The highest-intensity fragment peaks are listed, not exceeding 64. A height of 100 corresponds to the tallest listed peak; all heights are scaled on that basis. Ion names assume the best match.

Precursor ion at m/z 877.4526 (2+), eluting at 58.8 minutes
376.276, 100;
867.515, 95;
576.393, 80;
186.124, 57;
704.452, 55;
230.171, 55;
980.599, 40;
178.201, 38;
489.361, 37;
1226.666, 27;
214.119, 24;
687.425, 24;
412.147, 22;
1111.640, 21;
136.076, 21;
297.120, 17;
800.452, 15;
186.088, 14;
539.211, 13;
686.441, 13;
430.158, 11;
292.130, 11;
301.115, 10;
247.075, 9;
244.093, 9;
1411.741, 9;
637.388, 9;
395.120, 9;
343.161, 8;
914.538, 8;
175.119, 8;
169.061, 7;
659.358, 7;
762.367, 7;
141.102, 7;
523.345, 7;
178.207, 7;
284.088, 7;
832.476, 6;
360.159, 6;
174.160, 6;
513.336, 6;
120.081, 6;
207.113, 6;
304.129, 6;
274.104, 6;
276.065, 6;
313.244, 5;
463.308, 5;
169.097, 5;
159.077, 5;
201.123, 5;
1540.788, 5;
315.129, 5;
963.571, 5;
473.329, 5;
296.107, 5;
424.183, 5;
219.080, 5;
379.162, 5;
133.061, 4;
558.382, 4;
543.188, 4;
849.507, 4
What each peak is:
y1	376.28
y2	489.36
y3	576.39
y4	704.45
y5	867.52
y6	980.60
y7	1111.64
y8	1226.67
y10	1411.74
y11	1540.79
b2	214.12
b3	343.16
y3-H2O	558.38
y4-H2O	686.44
y4-NH3	687.43
y5-H2O	849.51
y6-NH3	963.57
a2	186.12
internal GQ	186.09
internal SL	201.12
internal DM-CO	219.08
internal QD	244.09
internal DM	247.08
internal YQ	292.13
internal EGQ-H2O	297.12
internal GQD	301.12
internal EGQ	315.13
internal DML	360.16
internal YQS	379.16
internal EGQD	430.16
imm(Y)	136.08
whole tag	230.17
Suggested sequence: NVEGQDMLYQSLK[TMT6plex]
Posterior probability: 99%
PTMs: a TMT 6/10/11-plex tag on K13; Explained intensity: 75%; Bonds covered: 10 of 12; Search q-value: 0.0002; Residues the ladder does not order: N1-V2, G4-Q5

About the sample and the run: The sample under study is from Mus musculus. Sample conditions: run type: fraction series; material: liver; genotype: Hlcs floxed; time: 24 h fasted; tmt mix: eGFP-injected control and iCre-injected Hlcs liver knockout; fraction: 18. Digestion was done with trypsin. MS/MS on Orbitrap Fusion Lumos, fragmentation by HCD.